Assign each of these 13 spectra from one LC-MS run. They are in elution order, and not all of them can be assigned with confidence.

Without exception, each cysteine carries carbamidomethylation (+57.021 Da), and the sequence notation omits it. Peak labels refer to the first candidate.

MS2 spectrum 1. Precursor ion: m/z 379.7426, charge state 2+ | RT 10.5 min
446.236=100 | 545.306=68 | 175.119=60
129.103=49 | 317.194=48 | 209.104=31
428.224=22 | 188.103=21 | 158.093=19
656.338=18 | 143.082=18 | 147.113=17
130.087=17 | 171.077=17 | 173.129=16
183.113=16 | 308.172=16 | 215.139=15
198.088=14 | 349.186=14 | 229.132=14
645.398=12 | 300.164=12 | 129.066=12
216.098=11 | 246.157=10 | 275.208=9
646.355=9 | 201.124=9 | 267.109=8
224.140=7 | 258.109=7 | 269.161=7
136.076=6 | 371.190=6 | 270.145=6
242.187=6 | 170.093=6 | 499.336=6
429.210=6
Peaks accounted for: 147.113: y1 | 275.208: y2 | 371.190: b4 | 129.103: y1-H2O | 130.087: y1-NH3 | 215.139: a2
Peptide: ELAGIKK
Reliability: 0.40
Measured neutral mass: 757.471 Da
Probably mixed in: NTVEAAR/2 at m/z 380.70, with 175.119: y1 | 216.098: b2 | 246.157: y2 | 317.194: y3 | 446.236: y4 | 545.306: y5 | 646.355: y6

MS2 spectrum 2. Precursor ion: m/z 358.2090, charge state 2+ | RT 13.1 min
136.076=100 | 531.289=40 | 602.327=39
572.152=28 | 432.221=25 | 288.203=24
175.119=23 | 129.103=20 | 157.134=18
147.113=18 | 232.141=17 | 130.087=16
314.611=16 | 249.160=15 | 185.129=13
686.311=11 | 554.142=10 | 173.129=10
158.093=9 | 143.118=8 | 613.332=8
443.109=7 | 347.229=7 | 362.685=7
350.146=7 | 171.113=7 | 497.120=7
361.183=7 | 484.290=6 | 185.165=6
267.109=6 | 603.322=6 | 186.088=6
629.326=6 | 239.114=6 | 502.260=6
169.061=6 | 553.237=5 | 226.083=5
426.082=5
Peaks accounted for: 175.119: y1 | 232.141: y2 | 361.183: y3 | 432.221: y4 | 531.289: y5 | 602.327: y6 | 185.129: b2 | 158.093: y1-NH3 | 157.134: a2
Peptide: IAVAEGR
Reliability: 0.95
Elemental formula: C30H54N10O10
Measured neutral mass: 714.403 Da

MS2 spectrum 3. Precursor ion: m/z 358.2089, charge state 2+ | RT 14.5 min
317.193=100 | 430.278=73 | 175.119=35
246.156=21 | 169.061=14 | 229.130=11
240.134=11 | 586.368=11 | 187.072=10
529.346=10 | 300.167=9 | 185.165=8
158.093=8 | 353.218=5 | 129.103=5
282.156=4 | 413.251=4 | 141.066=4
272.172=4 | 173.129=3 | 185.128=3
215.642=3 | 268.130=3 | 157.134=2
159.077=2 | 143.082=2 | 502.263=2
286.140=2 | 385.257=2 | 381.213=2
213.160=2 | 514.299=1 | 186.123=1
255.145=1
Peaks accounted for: 175.119: y1 | 246.156: y2 | 317.193: y3 | 430.278: y4 | 215.642: y4++ | 529.346: y5 | 586.368: y6 | 187.072: b2 | 286.140: b3 | 158.093: y1-NH3 | 229.130: y2-NH3 | 300.167: y3-NH3 | 413.251: y4-NH3 | 169.061: b2-H2O | 268.130: b3-H2O | 381.213: b4-H2O | 159.077: a2 | 143.082: AA internal | 157.134: IA-CO internal | 185.128: IA internal | 185.165: VI-CO internal | 213.160: VI internal
Peptide: EGVIAAR
Reliability: 0.98
Elemental formula: C30H54N10O10
Measured neutral mass: 714.403 Da

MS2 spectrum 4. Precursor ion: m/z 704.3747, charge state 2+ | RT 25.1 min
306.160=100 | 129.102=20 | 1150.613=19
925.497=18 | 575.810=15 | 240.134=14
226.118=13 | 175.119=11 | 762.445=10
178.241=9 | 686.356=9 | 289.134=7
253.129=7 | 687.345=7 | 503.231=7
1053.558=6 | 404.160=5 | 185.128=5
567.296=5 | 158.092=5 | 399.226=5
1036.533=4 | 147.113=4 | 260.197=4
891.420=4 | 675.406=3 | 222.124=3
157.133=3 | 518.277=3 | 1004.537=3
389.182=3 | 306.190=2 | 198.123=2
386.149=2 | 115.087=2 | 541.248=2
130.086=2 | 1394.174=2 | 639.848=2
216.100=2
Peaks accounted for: 147.113: y1 | 260.197: y2 | 675.406: y6 | 762.445: y7 | 925.497: y8 | 1053.558: y9 | 1150.613: y10 | 575.810: y10++ | 639.848: y11++ | 129.102: y1-H2O | 130.086: y1-NH3 | 1036.533: y9-NH3 | 518.277: y9-H2O++ | 567.296: y10-NH3++ | 240.134: b2-H2O | 389.182: PQY internal
Peptide: EKPQYSSSQLLK
Reliability: 0.90
Elemental formula: C62H102N16O21
Measured neutral mass: 1406.735 Da

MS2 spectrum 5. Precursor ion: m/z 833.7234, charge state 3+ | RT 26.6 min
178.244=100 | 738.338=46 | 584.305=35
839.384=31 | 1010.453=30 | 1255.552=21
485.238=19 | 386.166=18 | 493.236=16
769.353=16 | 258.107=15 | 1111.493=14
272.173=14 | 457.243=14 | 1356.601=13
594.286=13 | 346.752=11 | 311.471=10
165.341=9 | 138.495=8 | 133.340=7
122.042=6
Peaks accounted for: 493.236: y5 | 594.286: y6 | 738.338: y8 | 839.384: y9 | 1010.453: y11 | 1111.493: y12 | 1255.552: y14 | 1356.601: y15 | 258.107: b3 | 386.166: b4 | 485.238: b5 | 584.305: b6 | 457.243: a5
Peptide: AGEQVVVGTGSASTGSTGNTGSTSSSGR
Reliability: 0.90
Elemental formula: C96H163N33O45
Measured neutral mass: 2498.148 Da

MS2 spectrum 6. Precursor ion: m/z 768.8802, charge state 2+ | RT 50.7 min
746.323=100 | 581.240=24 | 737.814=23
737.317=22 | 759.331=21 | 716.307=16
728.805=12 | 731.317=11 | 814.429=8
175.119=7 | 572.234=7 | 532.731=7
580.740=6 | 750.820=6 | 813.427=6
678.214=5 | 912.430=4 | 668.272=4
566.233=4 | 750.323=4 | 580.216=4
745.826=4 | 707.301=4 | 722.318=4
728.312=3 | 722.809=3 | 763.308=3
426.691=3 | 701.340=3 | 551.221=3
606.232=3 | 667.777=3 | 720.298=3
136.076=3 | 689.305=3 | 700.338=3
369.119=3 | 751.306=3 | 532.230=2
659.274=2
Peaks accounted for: none made
Peptide: unidentified
Measured neutral mass: 1535.746 Da

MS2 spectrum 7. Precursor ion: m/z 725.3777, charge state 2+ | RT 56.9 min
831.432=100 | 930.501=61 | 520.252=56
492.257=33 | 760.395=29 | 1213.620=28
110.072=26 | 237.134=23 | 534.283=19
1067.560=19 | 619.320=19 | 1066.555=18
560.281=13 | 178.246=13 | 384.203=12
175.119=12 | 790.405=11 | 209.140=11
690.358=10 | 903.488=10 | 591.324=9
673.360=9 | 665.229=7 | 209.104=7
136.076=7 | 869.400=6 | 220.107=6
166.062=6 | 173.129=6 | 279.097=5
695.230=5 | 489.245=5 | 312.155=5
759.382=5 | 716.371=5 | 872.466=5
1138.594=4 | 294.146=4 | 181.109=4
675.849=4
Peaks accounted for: 175.119: y1 | 790.405: y8 | 903.488: y9 | 1066.555: y10 | 1213.620: y11 | 675.849: y12++ | 237.134: b2 | 384.203: b3 | 209.140: a2 | 716.371: precursor-H2O++ | 110.072: Imm-H | 136.076: Imm-Y | 1067.560: y10 13C
Peptide: VHFYLGTSEALGR
Reliability: 0.95
Elemental formula: C66H100N18O19
From protein: Selenocysteine-specific elongation factor (selB, Q46455)
Measured neutral mass: 1448.741 Da

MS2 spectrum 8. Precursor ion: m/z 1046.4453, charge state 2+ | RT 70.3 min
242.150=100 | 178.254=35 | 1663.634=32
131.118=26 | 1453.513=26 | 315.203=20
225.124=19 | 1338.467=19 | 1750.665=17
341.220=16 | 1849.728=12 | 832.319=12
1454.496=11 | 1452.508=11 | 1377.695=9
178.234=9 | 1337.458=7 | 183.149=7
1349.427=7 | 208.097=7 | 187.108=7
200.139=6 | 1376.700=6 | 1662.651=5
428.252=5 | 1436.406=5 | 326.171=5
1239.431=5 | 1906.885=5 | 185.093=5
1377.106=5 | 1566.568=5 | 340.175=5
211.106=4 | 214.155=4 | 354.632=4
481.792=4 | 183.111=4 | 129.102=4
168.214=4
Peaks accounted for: none made
Peptide: unknown
Measured neutral mass: 2090.876 Da

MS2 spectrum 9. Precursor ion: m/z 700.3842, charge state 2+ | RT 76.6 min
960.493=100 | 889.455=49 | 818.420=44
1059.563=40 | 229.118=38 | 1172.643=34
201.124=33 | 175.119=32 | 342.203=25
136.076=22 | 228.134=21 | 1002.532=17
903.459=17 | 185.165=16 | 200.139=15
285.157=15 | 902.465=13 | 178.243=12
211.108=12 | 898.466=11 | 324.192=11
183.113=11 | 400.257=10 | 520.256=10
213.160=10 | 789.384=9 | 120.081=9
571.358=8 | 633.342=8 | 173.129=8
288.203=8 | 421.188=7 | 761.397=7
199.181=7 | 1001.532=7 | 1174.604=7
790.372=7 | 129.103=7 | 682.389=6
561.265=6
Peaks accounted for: 175.119: y1 | 561.265: y4 | 789.384: y6 | 902.465: y7 | 1001.532: y8 | 228.134: b2 | 285.157: b3 | 211.108: b2-NH3 | 200.139: a2 | 1002.532: y8 13C
Peptide: NLGLVIIDEEQR selected as M+1
Reliability: 0.90
Elemental formula: C60H103N17O21
Measured neutral mass: 1398.754 Da (M+1 peak)
Probably mixed in: EVLVAAGQLVMDR/2 at m/z 700.88, with 229.118: b2 | 342.203: b3 | 421.188: y3 | 520.256: y4 | 633.342: y5 | 761.397: y6 | 818.420: y7 | 889.455: y8 | 960.493: y9 | 1059.563: y10

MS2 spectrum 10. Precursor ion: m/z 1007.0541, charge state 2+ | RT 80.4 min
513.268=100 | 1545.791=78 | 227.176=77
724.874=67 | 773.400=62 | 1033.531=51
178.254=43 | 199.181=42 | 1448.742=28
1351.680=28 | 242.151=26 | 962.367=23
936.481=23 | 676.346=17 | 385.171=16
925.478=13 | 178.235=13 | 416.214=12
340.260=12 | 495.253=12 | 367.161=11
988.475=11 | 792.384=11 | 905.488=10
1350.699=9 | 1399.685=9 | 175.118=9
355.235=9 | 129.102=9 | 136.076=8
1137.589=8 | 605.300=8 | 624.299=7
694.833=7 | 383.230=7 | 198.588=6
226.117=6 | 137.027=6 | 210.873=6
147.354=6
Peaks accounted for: 416.214: y4 | 513.268: y5 | 925.478: y9 | 1351.680: y13 | 676.346: y13++ | 1448.742: y14 | 724.874: y14++ | 1545.791: y15 | 773.400: y15++ | 227.176: b2 | 340.260: b3 | 129.102: y1-H2O | 495.253: y5-H2O | 624.299: y6-NH3 | 199.181: a2 | 226.117: QP internal | 242.151: IQ internal | 355.235: IIQ internal | 367.161: PPGD internal
Peptide: LIIQPPPSLEGNIQPPGDK
Reliability: 0.90
Elemental formula: C91H149N23O28
Measured neutral mass: 2012.094 Da

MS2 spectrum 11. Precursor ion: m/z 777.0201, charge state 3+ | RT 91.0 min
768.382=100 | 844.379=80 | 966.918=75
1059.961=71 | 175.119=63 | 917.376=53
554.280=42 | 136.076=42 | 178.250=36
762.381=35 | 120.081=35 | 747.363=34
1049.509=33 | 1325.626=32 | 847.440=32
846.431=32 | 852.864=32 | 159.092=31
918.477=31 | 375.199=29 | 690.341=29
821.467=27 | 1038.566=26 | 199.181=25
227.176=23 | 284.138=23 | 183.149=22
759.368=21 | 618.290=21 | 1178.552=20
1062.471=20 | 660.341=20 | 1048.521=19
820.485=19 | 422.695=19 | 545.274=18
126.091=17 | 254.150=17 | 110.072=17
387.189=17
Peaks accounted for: none made
Peptide: none found
Measured neutral mass: 2328.038 Da

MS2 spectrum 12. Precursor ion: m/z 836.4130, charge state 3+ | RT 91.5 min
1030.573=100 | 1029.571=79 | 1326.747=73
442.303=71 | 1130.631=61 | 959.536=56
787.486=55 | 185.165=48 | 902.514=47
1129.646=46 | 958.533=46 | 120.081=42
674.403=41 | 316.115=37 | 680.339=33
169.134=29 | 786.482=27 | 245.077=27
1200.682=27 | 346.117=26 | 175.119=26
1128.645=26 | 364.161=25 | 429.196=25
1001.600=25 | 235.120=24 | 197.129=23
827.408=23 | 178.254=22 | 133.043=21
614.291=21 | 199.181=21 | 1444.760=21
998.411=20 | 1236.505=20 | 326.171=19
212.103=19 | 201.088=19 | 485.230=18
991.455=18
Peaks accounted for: none made
Peptide: not identified
Measured neutral mass: 2506.217 Da
Part of the spectrum fits: QGCPVEVDIPAFIAR/2 at m/z 836.42, with 175.119: y1 | 346.117: b3 | 674.403: y6 | 787.486: y7 | 902.514: y8 | 1326.747: y12

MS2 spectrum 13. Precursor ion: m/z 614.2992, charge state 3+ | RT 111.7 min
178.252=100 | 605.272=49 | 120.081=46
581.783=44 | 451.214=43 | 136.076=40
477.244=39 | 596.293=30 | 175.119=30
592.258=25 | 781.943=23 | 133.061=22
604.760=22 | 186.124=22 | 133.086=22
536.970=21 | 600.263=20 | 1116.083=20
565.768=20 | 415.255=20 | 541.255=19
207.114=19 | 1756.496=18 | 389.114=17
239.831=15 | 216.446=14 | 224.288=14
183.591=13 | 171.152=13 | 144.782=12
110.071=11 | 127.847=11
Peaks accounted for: none made
Peptide: not identified
Measured neutral mass: 1839.876 Da

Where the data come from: The sample was sourced from Moorella thermoacetica ATCC 39073. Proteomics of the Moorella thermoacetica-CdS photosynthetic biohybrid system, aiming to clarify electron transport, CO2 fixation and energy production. Sample details: strain: ATCC 39073. Digestion: trypsin. The mass spectrometer used was Orbitrap Fusion Lumos, with HCD as the fragmentation method.